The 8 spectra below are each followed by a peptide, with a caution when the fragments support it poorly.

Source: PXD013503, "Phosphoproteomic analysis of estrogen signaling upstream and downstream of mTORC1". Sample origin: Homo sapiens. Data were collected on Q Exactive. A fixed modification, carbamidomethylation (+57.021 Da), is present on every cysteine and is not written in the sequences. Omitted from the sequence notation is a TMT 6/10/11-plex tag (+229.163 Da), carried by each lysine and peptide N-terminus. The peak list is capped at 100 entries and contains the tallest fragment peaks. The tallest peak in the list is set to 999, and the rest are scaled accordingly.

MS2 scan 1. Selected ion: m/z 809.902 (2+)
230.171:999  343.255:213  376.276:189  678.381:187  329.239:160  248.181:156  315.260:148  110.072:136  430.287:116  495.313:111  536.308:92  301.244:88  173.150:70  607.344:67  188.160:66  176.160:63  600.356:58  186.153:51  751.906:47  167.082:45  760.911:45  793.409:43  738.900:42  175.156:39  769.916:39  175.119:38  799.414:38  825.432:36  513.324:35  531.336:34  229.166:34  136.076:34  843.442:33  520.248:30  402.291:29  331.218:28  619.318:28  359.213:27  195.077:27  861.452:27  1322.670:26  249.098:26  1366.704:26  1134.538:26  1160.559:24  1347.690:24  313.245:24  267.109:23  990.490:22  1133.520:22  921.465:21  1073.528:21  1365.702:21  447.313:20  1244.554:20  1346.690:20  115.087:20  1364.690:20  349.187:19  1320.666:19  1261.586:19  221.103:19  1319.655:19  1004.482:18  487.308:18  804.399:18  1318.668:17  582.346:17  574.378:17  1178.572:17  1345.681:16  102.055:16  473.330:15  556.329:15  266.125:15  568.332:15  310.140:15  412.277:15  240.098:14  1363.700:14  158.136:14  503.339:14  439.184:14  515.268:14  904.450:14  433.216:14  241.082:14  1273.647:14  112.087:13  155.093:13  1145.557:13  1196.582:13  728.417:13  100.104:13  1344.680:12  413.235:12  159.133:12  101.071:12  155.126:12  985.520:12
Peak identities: 376.276 -> y1, 536.308 -> y2, 607.344 -> y3, 678.381 -> y4, 793.409 -> y5, 921.465 -> y6, 343.255 -> b1, 430.287 -> b2, 531.336 -> b3, 990.490 -> y7-H3PO4, 1178.572 -> y9-H3PO4, 412.277 -> b2-H2O, 513.324 -> b3-H2O, 600.356 -> b4-H3PO4, 728.417 -> b5-H3PO4, 843.442 -> b6-H3PO4, 985.520 -> b8-H3PO4, 1145.557 -> b9-H3PO4, 315.260 -> a1, 402.291 -> a2, 503.339 -> a3, 760.911 -> parent-H3PO4²⁺, 101.071 -> imm Q, 230.171 -> intact tag
Peptide: LSTS[+79.9663]QDAACK (strong, 95%)
Modifications: phosphorylation on S4
Chemical formula: C58[13C]8H114N15[15N]2O25PS

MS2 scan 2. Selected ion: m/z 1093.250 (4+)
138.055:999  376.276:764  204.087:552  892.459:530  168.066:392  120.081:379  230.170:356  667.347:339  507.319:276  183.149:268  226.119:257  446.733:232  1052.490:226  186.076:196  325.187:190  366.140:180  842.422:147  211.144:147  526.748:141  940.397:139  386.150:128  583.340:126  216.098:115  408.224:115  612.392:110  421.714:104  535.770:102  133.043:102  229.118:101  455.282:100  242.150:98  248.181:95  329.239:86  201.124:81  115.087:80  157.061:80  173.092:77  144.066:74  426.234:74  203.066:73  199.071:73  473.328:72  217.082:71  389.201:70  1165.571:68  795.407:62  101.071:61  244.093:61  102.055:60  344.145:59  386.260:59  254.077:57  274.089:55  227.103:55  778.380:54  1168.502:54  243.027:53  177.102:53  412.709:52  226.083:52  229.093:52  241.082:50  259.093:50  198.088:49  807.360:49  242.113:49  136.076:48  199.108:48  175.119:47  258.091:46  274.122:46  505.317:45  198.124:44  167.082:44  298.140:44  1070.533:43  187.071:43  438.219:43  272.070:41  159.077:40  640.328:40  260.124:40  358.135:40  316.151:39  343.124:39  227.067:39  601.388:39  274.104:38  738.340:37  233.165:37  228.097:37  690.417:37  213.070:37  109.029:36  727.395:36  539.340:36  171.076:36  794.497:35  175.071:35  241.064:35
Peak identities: none
Peptide: none found

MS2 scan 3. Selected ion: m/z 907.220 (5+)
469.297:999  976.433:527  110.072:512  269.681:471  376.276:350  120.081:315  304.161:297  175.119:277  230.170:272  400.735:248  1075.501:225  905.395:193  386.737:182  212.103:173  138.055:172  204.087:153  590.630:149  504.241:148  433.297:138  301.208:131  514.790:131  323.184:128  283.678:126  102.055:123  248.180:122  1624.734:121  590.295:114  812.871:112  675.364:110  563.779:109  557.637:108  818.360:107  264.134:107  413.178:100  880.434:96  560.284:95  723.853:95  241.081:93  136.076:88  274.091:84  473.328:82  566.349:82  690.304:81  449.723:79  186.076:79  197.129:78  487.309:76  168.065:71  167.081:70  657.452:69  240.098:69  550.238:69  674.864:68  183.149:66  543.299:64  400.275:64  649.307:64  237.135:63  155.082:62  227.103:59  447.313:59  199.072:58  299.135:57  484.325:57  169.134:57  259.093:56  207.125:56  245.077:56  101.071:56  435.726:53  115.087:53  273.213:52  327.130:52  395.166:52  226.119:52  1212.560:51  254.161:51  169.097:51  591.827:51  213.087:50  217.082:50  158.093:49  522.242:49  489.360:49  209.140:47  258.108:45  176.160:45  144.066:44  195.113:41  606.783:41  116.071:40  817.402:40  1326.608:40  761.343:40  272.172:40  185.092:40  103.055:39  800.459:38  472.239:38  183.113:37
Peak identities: none
Peptide: unknown

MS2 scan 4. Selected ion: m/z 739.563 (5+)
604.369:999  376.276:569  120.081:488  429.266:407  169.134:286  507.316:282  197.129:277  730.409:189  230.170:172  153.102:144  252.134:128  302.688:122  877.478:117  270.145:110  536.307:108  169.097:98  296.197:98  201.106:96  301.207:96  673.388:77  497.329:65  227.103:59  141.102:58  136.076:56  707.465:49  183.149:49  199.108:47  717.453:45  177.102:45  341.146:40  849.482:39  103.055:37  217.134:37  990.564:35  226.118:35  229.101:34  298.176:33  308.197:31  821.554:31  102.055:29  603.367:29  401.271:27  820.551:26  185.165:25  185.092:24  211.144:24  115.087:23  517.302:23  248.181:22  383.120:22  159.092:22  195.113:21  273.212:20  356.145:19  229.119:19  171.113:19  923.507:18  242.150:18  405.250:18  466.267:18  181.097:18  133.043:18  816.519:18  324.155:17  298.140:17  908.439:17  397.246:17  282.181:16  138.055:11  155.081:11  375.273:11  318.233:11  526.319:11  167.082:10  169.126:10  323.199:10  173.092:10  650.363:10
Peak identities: none
Peptide: none found

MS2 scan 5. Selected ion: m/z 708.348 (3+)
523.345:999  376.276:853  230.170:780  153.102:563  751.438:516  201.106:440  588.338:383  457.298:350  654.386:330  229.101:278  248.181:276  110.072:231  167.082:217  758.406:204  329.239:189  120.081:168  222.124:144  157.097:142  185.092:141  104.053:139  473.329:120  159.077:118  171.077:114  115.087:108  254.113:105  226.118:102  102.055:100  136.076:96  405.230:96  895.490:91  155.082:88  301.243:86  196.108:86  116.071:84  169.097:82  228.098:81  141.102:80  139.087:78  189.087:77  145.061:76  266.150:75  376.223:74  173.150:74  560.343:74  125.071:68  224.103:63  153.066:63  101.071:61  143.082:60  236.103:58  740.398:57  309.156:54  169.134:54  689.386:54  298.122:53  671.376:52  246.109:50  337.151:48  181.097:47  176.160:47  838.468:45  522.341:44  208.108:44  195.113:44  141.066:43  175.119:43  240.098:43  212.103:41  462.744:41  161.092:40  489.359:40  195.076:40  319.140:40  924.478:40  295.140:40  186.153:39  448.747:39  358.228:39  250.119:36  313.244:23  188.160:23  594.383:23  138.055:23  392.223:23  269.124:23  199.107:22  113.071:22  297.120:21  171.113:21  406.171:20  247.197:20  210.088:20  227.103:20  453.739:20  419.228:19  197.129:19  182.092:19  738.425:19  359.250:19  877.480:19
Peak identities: 376.276 -> y1, 523.345 -> y2, 654.386 -> y3, 751.438 -> y4, 376.223 -> y4²⁺, 838.468 -> y5, 895.490 -> y6, 329.239 -> b1, 457.298 -> b2, 588.338 -> b3, 689.386 -> b4, 359.250 -> y1-NH3, 877.480 -> y6-H2O, 671.376 -> b4-H2O, 758.406 -> b5-H3PO4, 301.243 -> a1, 560.343 -> a3, 228.098 -> internal STG-H2O, 246.109 -> internal STG, 101.071 -> imm Q, 104.053 -> imm M, 120.081 -> imm F, 230.170 -> intact tag
Peptide: VQMTS[+79.9663]PSSTGSPMFK (strong, 90%)
Modifications: phosphorylation on S5
Chemical formula: C83[13C]8H150N19[15N]2O30PS2

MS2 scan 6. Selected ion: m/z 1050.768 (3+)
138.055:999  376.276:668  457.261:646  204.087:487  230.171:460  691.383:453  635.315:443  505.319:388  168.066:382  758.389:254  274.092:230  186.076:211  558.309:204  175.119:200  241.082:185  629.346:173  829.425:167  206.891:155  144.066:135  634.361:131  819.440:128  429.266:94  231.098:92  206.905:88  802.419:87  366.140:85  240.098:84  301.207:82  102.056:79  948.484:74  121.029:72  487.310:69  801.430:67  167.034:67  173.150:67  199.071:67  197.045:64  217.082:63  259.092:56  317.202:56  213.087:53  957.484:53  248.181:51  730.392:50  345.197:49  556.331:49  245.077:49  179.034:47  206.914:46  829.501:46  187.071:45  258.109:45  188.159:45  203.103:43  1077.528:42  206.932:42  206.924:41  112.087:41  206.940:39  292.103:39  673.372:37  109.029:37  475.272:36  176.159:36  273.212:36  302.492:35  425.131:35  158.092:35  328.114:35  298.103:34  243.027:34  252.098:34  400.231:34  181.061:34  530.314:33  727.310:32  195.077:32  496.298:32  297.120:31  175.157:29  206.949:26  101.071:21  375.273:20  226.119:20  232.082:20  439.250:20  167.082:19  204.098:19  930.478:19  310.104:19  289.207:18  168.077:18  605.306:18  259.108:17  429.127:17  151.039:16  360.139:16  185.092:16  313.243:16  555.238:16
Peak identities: none
Peptide: not identified

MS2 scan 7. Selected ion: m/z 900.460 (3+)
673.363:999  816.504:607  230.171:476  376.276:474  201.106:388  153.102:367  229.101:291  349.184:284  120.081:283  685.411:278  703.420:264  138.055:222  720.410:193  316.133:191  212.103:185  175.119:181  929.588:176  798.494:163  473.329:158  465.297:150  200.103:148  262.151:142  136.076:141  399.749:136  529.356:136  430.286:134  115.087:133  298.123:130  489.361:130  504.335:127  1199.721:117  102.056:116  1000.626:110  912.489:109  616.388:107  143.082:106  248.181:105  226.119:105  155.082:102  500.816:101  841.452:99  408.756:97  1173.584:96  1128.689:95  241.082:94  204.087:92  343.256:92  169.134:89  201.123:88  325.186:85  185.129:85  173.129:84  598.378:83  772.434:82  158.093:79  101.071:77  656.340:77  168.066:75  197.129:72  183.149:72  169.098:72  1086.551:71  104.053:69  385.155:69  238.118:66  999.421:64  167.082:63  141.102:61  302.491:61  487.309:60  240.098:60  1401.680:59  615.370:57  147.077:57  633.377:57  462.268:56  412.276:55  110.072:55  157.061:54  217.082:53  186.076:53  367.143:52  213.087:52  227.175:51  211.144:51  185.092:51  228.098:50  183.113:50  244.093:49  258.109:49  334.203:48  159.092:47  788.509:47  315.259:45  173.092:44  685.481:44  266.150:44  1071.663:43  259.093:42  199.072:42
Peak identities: none
Peptide: no confident match

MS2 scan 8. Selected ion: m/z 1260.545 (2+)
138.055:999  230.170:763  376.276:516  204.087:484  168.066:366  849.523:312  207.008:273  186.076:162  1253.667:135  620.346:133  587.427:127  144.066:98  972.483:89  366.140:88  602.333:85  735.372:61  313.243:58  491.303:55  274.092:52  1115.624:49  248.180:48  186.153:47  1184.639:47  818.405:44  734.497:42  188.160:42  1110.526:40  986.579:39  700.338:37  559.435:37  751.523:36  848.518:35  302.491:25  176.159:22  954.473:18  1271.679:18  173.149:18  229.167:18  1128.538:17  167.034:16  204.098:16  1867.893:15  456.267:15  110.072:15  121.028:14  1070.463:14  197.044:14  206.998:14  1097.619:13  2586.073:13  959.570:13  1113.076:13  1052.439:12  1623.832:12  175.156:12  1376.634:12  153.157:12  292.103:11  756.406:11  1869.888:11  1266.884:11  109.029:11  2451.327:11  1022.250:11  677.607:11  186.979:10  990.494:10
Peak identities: 376.276 -> y1, 491.303 -> y2, 620.346 -> y3, 735.372 -> y4, 1070.463 -> y7, 587.427 -> b1, 734.497 -> b2, 849.523 -> b3, 986.579 -> b4, 1115.624 -> b5, 602.333 -> y3-H2O, 818.405 -> y5-H3PO4, 972.483 -> y7-H3PO4, 1097.619 -> b5-H2O, 1184.639 -> b6-H3PO4, 559.435 -> a1, 110.072 -> imm H, 230.170 -> intact tag
Peptide: KFDHES[+79.9663]S[+79.9663]PGT[+79.9663]DEDK picked at isotope +1 (very strong, 99%)
Modifications: phosphorylation on S6, phosphorylation on S7 and phosphorylation on T10
Chemical formula: C90[13C]12H161N21[15N]3O43P3